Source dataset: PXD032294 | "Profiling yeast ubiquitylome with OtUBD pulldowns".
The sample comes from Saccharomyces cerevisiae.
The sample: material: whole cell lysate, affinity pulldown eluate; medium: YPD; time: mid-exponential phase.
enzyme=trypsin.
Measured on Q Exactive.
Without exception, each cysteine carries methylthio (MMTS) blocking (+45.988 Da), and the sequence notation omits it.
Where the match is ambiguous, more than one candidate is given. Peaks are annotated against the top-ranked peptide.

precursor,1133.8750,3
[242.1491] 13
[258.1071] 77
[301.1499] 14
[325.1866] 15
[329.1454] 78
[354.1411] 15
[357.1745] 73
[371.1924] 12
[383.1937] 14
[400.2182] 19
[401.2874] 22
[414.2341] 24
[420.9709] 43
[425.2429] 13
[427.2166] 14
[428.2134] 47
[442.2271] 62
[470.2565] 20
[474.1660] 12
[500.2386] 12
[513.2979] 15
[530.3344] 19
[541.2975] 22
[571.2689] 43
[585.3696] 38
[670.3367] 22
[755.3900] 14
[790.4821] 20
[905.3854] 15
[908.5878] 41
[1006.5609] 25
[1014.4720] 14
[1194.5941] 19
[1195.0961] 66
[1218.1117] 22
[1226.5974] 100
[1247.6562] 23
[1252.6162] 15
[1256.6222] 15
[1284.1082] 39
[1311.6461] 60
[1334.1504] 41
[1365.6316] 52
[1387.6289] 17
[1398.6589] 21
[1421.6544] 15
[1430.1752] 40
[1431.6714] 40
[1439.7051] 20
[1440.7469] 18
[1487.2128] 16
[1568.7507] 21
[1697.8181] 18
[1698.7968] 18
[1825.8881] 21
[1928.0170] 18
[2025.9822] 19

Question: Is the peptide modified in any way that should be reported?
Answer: Yes, report oxidation on M22.

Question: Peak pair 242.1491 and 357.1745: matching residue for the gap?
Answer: The spacing comes out at 115.0254. That corresponds to aspartate (D), residue mass 115.0269.

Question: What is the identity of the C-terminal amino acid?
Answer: Arginine, written R.

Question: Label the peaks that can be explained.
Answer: 242.1491 = b3 | 258.1071 = int. EQ | 329.1454 = int. AADA | 357.1745 = b4 | 371.1924 = int. ADAL | 400.2182 = a5 | 401.2874 = y3 | 427.2166 = int. PDTI | 428.2134 = b5 | 513.2979 = y4-NH3 | 530.3344 = y4 | 541.2975 = b6 | 670.3367 = b7 | 790.4821 = y6 | 1006.5609 = y8 | 1194.5941 = y21-CH4SO++ | 1226.5974 = y21++ | 1247.6562 = y11-CH4SO | 1284.1082 = y22++ | 1311.6461 = y11 | 1365.6316 = y23++ | 1421.6544 = y24-NH3++ | 1430.1752 = y24++ | 1439.7051 = y12 | 1568.7507 = y13 | 1697.8181 = y14 | 1825.8881 = y15 | 2025.9822 = y17

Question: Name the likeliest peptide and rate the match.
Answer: {"VAADALEYDPDTIAEKEEQGTM(+15.99)SEFIELLR": "99%"}

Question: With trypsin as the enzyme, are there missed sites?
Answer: The number of missed sites is 1: after K16.

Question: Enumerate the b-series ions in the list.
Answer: b3, b4, b5, b6 and b7.